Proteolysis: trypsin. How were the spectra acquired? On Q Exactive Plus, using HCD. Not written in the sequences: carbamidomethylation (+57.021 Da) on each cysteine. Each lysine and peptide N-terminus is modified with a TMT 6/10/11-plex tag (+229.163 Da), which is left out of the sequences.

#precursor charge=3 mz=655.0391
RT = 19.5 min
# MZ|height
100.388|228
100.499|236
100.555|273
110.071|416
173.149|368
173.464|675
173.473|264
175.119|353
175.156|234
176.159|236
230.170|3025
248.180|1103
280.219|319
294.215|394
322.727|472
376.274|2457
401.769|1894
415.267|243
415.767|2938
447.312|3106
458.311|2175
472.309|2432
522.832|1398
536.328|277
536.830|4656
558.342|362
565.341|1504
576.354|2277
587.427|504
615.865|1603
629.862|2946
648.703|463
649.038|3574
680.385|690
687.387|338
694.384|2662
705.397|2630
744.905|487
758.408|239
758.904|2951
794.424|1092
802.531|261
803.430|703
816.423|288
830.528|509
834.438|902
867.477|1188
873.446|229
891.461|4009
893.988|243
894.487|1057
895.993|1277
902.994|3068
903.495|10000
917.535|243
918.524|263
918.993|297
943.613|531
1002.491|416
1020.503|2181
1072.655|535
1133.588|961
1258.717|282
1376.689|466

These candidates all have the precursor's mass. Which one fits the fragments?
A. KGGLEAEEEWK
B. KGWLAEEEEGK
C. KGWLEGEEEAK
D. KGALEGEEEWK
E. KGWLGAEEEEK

C: KGWLEGEEEAK.

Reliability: firm
Annotated peaks: {"536.830": "b5²⁺", "891.461": "y6", "649.038": "p-H2O³⁺", "447.312": "y2", "230.170": "intact tag", "758.904": "b9²⁺", "629.862": "b7²⁺", "415.767": "b3²⁺", "694.384": "b8²⁺", "705.397": "y4", "376.274": "y1", "472.309": "b4²⁺", "576.354": "y3", "1020.503": "y7", "565.341": "b6²⁺", "794.424": "b10²⁺", "1133.588": "y8", "834.438": "y5", "1072.655": "b5", "943.613": "b4", "830.528": "b3", "587.427": "b1", "322.727": "b2²⁺", "1376.689": "y10", "1002.491": "y7-H2O", "294.215": "b1²⁺", "558.342": "y3-H2O", "687.387": "y4-H2O", "816.423": "y5-H2O", "1258.717": "b7", "802.531": "a3", "873.446": "y6-H2O"}